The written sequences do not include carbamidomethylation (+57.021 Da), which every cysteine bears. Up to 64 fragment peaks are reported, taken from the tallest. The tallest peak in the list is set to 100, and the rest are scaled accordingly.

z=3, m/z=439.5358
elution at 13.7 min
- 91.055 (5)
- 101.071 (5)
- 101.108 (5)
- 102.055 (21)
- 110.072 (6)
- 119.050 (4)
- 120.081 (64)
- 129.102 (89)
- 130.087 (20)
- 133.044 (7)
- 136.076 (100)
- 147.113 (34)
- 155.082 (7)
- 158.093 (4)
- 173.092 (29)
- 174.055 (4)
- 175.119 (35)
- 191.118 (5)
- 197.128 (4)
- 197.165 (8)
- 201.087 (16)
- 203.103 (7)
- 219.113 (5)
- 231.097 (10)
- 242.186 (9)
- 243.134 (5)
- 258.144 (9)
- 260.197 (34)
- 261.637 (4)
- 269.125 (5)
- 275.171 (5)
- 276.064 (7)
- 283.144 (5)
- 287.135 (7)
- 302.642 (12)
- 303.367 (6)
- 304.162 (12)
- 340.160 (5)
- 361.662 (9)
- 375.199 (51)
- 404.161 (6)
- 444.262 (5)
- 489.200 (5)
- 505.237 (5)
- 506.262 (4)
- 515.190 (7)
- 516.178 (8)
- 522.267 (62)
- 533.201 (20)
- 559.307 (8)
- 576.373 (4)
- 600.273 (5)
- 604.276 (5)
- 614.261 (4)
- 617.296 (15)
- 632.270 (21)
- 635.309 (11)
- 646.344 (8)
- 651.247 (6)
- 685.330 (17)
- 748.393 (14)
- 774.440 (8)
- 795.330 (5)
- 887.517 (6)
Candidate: CN[+0.9840]KEVYFAER
Match confidence: 99%
Explained intensity: 58%
From protein: Cysteine-rich protein 1 (CRIP1, P50238)
Residues: 7-16
Protein's organism: Homo sapiens
Stretches of unproven order: C1-N2
Matched peaks:
101.108,imm K
102.055,imm E
120.081,imm F
133.044,a_1
136.076,imm Y
158.093,y_1-NH3
173.092,internal AE-CO
175.119,y_1
191.118,internal FA-CO
201.087,internal AE
219.113,internal FA
258.144,internal KE
261.637,y_4++
276.064,b_2
287.135,y_2-NH3
304.162,y_2
375.199,y_3
404.161,b_3
505.237,y_4-NH3
515.190,b_4-H2O
516.178,b_4-NH3
522.267,y_4
533.201,b_4
604.276,a_5
614.261,b_5-H2O
632.270,b_5
685.330,y_5
795.330,b_6

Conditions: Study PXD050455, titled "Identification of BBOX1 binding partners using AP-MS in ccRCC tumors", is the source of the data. Material from Homo sapiens was analysed. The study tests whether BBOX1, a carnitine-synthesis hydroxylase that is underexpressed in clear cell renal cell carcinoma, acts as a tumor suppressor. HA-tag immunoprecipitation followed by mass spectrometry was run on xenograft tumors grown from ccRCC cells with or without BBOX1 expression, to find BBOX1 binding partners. Sample details: material: cell-derived xenograft tumor; extract: HA-agarose immunoprecipitate, tryptic digest. Digest: trypsin. Acquisition: HCD on Q Exactive HF.